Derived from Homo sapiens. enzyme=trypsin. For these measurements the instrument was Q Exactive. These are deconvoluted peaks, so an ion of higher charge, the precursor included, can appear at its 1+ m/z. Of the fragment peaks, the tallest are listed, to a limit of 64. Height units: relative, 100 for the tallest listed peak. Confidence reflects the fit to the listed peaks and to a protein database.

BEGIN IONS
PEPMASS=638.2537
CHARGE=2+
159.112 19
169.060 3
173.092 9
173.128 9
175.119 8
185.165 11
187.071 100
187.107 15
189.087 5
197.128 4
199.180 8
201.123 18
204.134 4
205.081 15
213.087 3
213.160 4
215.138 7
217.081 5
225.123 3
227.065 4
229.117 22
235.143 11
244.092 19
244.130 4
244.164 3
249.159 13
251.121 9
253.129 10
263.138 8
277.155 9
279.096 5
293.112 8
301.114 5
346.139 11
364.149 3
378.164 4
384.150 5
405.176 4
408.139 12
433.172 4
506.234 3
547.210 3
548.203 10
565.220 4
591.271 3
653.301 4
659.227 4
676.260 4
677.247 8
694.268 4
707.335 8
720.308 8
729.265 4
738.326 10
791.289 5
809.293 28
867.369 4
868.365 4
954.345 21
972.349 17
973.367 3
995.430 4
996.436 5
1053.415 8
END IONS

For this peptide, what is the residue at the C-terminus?
G = glycine.

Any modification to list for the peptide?
The answer is no.

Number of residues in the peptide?
11 residues long.

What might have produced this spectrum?
  DQGTYEDYVEG, almost certain

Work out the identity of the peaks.
187.071 = y2-H2O | 809.293 = b7 | 229.117 = internal VE | 954.345 = b8-H2O | 244.092 = b2 | 201.123 = internal VE-CO | 972.349 = b8 | 205.081 = y2 | 408.139 = internal YED | 235.143 = internal YV-CO | 548.203 = b5-NH3 | 677.247 = b6-NH3 | 263.138 = internal YV | 293.112 = internal YE | 1053.415 = b9-H2O | 279.096 = internal DY | 384.150 = b4-H2O | 791.289 = b7-H2O | 301.114 = b3 | 676.260 = b6-H2O | 378.164 = internal DYV | 565.220 = b5 | 694.268 = b6 | 227.065 = b2-NH3 | 547.210 = b5-H2O

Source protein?
Myosin light polypeptide 6 (MYL6, P60660), residues 82 to 92.

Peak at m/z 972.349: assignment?
The m/z 972.349 peak is b8, meaning the first 8 residues (DQGTYEDY), charge 1+.